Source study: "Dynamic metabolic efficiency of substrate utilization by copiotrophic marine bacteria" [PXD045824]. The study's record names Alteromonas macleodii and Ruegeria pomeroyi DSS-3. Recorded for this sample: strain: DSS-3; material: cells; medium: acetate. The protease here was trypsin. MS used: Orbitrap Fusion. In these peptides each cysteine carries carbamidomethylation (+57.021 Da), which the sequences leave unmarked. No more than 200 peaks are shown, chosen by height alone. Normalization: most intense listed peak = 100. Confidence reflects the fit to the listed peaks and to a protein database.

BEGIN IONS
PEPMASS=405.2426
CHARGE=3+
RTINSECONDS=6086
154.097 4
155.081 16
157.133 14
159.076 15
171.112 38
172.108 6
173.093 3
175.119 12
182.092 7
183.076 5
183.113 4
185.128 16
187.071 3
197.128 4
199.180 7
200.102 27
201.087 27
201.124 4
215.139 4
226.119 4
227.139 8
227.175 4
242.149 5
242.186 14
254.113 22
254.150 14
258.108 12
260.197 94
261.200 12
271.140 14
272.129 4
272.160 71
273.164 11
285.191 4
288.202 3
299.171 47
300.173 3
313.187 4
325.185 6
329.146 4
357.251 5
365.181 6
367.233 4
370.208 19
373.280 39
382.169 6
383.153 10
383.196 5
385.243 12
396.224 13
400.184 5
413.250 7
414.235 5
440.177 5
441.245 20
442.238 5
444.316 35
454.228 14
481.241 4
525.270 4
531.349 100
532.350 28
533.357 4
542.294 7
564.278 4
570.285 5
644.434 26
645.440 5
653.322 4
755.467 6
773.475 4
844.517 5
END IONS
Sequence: GIQAAEISAILK
Confidence: 0.99
Mods: none
Molecular formula: C54H96N14O17
Calculated mass: 1212.7078 Da
Share of listed intensity explained: 79%
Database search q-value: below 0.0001
Protein match: ATP synthase subunit alpha (atpA, Q5LNN9)
Position in protein: 2-13
Taxon: Ruegeria pomeroyi
Measured neutral mass: 1212.706 Da
Residues the ladder does not order: G1-I2, L11-K12
What each peak is: 531.349 y5, 260.197 y2, 272.160 internal ISA, 299.171 b3, 373.280 y3, 171.112 b2, 444.316 y4, 532.350 y5 M+1, 200.102 internal QA, 201.087 internal AE, 644.434 y6, 441.245 b5, 370.208 b4, 185.128 internal AI, 159.076 internal SA, 242.186 y2-18, 254.150 internal ISA-18, 157.133 internal AI-28, 271.140 internal QAA, 261.200 y2 M+1, 385.243 internal ISAI, 273.164 internal ISA M+1, 413.250 a5, 542.294 a6, 199.180 internal IL-28, 172.108 internal QA-28, 755.467 y7-18, 570.285 b6, 242.149 internal IQ, 400.184 internal QAAE, 645.440 y6 M+1, 183.076 internal AE-18, 844.517 y8, 773.475 y7, 313.187 internal IQA, 201.124 internal IS, 183.113 internal IS-18, 227.175 internal IL, 533.357 y5 M+2, 300.173 b3 M+1, 173.093 internal AE-28